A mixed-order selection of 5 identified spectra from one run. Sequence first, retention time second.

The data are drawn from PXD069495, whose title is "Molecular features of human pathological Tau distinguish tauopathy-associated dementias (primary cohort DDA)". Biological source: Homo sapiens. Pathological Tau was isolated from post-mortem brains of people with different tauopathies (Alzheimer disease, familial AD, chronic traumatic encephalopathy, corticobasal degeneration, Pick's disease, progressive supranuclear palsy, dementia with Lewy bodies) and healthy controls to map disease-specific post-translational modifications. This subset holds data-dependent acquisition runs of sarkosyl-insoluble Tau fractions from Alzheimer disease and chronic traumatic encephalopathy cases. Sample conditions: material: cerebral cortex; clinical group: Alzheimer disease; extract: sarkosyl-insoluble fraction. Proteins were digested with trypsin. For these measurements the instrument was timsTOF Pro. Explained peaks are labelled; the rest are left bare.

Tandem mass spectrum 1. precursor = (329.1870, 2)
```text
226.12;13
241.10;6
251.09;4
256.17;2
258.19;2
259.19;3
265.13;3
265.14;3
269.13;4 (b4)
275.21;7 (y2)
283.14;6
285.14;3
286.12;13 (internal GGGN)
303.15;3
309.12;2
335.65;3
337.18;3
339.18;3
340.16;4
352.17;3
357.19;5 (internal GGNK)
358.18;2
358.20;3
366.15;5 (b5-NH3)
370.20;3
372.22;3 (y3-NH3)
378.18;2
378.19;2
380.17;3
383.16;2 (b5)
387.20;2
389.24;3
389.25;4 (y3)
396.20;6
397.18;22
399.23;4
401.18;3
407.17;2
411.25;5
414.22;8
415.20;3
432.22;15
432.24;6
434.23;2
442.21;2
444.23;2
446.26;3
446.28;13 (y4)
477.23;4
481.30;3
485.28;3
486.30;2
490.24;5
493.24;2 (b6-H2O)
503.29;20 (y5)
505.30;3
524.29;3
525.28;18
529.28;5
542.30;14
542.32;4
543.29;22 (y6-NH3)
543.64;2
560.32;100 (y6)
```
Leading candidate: PGGGNKK [very likely]
Eluted at 32.9 min

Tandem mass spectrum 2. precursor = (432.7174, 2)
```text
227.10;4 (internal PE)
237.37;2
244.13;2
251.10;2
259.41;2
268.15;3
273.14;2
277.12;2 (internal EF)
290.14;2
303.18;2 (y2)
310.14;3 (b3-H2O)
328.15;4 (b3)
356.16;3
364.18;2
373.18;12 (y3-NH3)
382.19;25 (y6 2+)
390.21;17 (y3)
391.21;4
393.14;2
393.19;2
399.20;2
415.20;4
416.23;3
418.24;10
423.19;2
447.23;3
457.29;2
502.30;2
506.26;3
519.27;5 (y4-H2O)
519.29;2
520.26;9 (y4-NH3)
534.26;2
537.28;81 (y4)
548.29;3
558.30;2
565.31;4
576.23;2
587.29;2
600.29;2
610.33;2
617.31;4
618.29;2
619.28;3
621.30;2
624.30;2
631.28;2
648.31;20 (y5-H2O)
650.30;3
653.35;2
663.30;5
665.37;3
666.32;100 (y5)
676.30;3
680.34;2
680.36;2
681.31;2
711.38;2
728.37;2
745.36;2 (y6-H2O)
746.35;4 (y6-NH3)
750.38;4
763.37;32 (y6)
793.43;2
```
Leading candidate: TPEFSQR [near certain]
Eluted at 11.3 min

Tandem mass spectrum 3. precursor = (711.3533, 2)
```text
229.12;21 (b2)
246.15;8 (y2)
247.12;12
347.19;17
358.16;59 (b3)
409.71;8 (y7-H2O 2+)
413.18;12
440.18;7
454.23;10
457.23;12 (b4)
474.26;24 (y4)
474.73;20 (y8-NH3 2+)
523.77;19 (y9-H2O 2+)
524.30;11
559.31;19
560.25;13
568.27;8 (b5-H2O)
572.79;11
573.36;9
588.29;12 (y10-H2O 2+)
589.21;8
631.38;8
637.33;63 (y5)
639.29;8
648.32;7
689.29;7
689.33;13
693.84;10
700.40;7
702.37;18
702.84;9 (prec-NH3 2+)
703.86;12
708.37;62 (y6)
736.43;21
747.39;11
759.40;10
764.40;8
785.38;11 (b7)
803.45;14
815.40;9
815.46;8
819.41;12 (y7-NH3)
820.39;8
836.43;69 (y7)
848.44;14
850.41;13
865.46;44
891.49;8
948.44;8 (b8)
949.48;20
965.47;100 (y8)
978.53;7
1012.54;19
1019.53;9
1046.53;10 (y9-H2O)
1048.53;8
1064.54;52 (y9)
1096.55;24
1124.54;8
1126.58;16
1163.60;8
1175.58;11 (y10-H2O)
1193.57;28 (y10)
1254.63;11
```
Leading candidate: DLEVEQAYDLAR [near certain]
Eluted at 62.3 min

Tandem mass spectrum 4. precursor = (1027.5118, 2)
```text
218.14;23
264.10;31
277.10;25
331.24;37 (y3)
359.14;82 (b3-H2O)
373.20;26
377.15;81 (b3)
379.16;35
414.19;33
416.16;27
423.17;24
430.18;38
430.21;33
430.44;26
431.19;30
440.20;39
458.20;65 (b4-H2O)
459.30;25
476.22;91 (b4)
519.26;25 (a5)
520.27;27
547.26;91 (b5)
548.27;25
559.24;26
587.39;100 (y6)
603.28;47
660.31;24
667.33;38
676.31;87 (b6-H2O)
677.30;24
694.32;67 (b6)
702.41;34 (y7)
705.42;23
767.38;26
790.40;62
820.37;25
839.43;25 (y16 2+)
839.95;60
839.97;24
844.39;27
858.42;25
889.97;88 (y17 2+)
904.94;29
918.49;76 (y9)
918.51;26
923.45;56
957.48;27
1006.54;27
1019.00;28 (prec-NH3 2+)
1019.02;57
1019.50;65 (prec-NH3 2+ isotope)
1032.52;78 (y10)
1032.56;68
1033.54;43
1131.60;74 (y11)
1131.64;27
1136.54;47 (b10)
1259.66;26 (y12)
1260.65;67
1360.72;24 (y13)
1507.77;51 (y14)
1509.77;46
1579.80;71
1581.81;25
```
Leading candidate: C(pam)TTVAFTQVNSEDKGALAK [near certain]
Eluted at 41.8 min

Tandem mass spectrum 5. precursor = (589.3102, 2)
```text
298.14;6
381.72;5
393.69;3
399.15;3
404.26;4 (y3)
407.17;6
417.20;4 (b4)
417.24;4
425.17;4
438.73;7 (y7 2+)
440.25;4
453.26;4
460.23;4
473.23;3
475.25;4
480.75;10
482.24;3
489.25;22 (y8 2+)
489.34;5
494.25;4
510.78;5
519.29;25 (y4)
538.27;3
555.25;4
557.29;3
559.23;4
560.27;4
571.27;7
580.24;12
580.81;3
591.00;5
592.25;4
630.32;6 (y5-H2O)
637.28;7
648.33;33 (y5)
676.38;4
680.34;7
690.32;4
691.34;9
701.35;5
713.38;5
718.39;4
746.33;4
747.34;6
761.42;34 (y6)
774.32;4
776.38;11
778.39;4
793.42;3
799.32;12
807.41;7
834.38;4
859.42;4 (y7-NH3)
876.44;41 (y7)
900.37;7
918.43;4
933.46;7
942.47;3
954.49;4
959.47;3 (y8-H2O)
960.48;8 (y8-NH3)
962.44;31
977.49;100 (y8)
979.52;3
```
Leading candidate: TVTDLEDTKR [near certain]
Eluted at 24.3 min